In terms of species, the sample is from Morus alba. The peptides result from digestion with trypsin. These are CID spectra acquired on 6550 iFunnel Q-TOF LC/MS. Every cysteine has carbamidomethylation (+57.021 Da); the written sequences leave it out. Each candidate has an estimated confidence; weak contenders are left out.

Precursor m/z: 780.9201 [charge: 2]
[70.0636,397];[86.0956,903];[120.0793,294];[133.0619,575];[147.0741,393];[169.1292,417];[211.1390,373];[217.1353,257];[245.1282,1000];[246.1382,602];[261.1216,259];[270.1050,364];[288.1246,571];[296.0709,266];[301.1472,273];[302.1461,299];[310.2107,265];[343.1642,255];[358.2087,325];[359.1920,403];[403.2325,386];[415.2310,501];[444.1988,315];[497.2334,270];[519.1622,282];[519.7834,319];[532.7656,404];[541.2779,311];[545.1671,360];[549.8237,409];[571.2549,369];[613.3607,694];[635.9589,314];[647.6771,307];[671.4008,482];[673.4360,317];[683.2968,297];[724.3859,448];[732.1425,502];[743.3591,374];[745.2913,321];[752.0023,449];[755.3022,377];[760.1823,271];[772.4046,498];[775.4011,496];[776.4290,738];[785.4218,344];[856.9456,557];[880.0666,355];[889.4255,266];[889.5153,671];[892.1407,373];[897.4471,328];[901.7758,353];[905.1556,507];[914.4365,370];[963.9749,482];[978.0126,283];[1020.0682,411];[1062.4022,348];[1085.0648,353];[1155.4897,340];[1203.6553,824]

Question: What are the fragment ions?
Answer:
70.0636,immonium P
86.0956,immonium L/I
217.1353,a2
245.1282,b2
310.2107,internal PLV
403.2325,y3
415.2310,b4
613.3607,y5
724.3859,y12++
772.4046,precursor-NH3++
776.4290,y6
785.4218,b7
889.5153,y7
1203.6553,y10

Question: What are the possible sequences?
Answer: LMLGEQLYPLVER
Confidence: fairly high
Runners-up: none close